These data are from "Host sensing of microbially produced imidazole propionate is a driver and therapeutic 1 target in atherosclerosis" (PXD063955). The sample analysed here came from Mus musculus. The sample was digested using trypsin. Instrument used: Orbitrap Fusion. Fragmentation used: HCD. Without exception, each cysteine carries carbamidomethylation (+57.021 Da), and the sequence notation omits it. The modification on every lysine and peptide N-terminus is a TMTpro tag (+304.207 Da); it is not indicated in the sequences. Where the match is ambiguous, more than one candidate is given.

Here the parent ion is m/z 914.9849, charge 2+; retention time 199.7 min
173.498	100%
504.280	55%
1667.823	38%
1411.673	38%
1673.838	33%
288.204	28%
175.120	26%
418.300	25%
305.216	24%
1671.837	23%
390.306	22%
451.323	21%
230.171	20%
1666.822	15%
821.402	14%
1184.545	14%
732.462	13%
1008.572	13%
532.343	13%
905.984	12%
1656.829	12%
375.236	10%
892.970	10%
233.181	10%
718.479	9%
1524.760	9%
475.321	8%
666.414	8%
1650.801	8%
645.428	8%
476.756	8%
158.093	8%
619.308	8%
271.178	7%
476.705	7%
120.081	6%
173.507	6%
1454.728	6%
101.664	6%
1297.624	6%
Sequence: IGGLSFETTDESLR [99%]
Modified residues: only the fixed ones | Chemical formula: C73[13C]7H130N18[15N]2O28 | Calculated monoisotopic mass: 1827.9539 Da | Mass error: +0.7 ppm | Explained intensity: 52% | Bond coverage: 11 of 13 | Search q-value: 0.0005 | Protein's organism: Mus musculus | Measured neutral mass: 1827.955 Da | Stretches of unproven order: F6-E7
Annotated peaks:
y4	504.280
y13	1411.673
y2	288.204
y1	175.120
b1	418.300
cleaved tag	305.216
a1	390.306
y7	821.402
y10	1184.545
b5	732.462
b7	1008.572
b3	532.343
prec-H2O++	905.984
y3	375.236
b2	475.321
b4	645.428
y1-NH3	158.093
y5	619.308
y2-NH3	271.178
imm F	120.081
b11	1454.728
y11	1297.624